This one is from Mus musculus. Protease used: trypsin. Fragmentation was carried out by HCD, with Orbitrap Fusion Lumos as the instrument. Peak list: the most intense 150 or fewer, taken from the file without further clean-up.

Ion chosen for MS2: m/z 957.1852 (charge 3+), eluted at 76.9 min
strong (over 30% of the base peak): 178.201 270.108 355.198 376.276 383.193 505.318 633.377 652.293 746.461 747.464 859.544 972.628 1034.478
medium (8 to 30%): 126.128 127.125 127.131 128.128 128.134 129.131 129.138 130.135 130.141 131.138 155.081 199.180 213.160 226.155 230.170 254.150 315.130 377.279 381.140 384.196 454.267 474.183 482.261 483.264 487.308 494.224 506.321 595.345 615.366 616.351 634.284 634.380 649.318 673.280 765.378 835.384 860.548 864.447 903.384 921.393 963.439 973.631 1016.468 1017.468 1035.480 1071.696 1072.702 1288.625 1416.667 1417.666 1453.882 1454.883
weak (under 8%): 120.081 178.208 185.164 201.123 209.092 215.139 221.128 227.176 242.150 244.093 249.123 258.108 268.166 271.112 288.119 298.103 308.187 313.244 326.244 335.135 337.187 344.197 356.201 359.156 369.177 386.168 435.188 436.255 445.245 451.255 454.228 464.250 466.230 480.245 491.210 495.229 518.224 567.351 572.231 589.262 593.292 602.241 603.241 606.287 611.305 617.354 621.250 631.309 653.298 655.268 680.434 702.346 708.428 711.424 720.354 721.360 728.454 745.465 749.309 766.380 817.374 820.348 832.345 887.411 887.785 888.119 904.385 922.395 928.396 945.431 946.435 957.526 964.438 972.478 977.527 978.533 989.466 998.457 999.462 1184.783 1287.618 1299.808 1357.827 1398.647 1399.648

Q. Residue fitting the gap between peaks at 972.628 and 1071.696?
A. The spacing of 99.068 matches valine (V), whose residue mass is 99.068.

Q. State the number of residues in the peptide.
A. The peptide has 25 residues.

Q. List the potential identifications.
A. ITFTGEADQAPGVEPGDIVLLLQEK[TMT6plex]
Confidence: almost certain

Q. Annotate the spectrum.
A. imm(F) (120.081); reporter ion (126.128); reporter ion (127.125); reporter ion (127.131); reporter ion (128.128); reporter ion (128.134); reporter ion (129.131); reporter ion (129.138); reporter ion (130.135); reporter ion (130.141); reporter ion (131.138); internal PG (155.081); internal IV-28 (185.164); internal LL-28 (199.180); internal IV (213.160); b2 (215.139); internal TF-28 (221.128); internal LL (227.176); whole tag (230.170); internal LQ (242.150); internal DQ (244.093); internal TF (249.123); internal PGV (254.150); internal QE (258.108); internal PGD (270.108); internal PGD iso1 (271.112); internal TGE (288.119); y3-18^2+ (308.187); internal ADQ (315.130); internal IVL (326.244); b3-18 (344.197); internal TGEA (359.156); y1 (376.276); y1 iso1 (377.279); internal PGVE (383.193); internal PGVE iso1 (384.196); internal ADQA (386.168); internal FTGE (435.188); b4-18 (445.245); internal PGVEP (480.245); internal PGDIV (482.261); internal PGDIV iso1 (483.264); y2-18 (487.308); y2 (505.318); y2 iso1 (506.321); internal PGDIVL (595.345); y3-18 (615.366); y3-17 (616.351); y3-17 iso1 (617.354); b6-18 (631.309); y3 (633.377); y3 iso1 (634.380); b6 (649.318); b7-18 (702.346); b7 (720.354); y4-18 (728.454); y4 (746.461); y4 iso1 (747.464); b8-18 (817.374); b8 (835.384); y5 (859.544); y5 iso1 (860.548); b9-18 (945.431); b9-18 iso1 (946.435); b9 (963.439); b9 iso1 (964.438); y6 (972.628); y6 iso1 (973.631); b10-18 (1016.468); b10-18 iso1 (1017.468); b10 (1034.478); b10 iso1 (1035.480); y7 (1071.696); y7 iso1 (1072.702); y8 (1184.783); b13 (1287.618); b13 iso1 (1288.625); y9 (1299.808); b14-18 (1398.647); b14-18 iso1 (1399.648); b14 (1416.667); b14 iso1 (1417.666); y11 (1453.882); y11 iso1 (1454.883)

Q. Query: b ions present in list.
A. b2, b6, b7, b8, b9, b10, b13 and b14.